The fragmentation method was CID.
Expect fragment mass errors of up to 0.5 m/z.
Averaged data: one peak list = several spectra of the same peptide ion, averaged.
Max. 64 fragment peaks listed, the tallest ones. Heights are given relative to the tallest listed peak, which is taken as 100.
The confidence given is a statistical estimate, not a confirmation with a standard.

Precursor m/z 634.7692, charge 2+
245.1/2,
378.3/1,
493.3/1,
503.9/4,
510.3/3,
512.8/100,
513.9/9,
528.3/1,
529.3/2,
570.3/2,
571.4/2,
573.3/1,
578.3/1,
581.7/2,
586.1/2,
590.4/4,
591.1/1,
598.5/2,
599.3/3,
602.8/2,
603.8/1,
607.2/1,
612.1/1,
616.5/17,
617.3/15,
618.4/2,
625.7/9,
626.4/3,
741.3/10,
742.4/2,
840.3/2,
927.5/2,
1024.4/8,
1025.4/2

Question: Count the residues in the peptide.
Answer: Residues: 12.

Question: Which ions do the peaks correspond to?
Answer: 741.3 [y7] | 1024.4 [y10] | 512.8 [y10 2+] | 503.9 [y10-H2O 2+] | 510.3 [b5-H2O] | 625.7 [precursor-H2O 2+] | 742.4 [y7 isotope] | 1025.4 [y10 isotope]

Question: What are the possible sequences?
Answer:
#1 DEPSVTM(ox)DSSGK: 99%

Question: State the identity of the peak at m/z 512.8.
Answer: m/z 512.8 is due to y10 2+, that is, the last 10 residues (PSVTMDSSGK), charge 2+.

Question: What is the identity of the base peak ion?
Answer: m/z 512.8 corresponds to y10 2+, i.e. the last 10 residues (PSVTMDSSGK), charge 2+.

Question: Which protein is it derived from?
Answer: Probable coatomer subunit beta' (sec27, O42937), residues 301 to 312.

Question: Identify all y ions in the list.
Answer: y7 and y10.